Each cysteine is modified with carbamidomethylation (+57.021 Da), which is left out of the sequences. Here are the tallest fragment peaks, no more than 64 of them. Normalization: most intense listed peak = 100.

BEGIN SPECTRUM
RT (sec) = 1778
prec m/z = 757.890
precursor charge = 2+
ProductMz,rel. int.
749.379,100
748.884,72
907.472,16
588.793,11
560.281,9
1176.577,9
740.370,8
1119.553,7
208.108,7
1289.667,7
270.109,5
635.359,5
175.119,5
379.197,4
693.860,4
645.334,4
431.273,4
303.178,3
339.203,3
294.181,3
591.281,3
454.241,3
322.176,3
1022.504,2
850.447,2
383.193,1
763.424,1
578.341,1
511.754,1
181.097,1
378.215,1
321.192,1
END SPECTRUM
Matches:
1. QPLGPDGSQGFKQR (0.99)
Mods: none
Backbone bonds with an ion: 13 of 13
Protein's organism: Homo sapiens
Measured neutral mass: 1513.765 Da
Residues whose order the peaks leave open: none
Assignments: 175.119 -> y_1 | 208.108 -> b_2-H2O | 270.109 -> internal GPD | 303.178 -> y_2 | 321.192 -> b_3-H2O | 322.176 -> b_3-NH3 | 339.203 -> b_3 | 378.215 -> b_4-H2O | 379.197 -> b_4-NH3 | 383.193 -> internal LGPD | 431.273 -> y_3 | 454.241 -> y_8^2 | 511.754 -> y_9^2 | 560.281 -> y_10^2 | 578.341 -> y_4 | 588.793 -> y_11^2 | 591.281 -> b_6-NH3 | 635.359 -> y_5 | 645.334 -> y_12^2 | 693.860 -> y_13^2 | 748.884 -> p-H2O^2 | 749.379 -> p-NH3^2 | 763.424 -> y_6 | 850.447 -> y_7 | 907.472 -> y_8 | 1022.504 -> y_9 | 1119.553 -> y_10 | 1176.577 -> y_11 | 1289.667 -> y_12

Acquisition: Sample: Homo sapiens. The sample was digested using trypsin. Frag. method: HCD.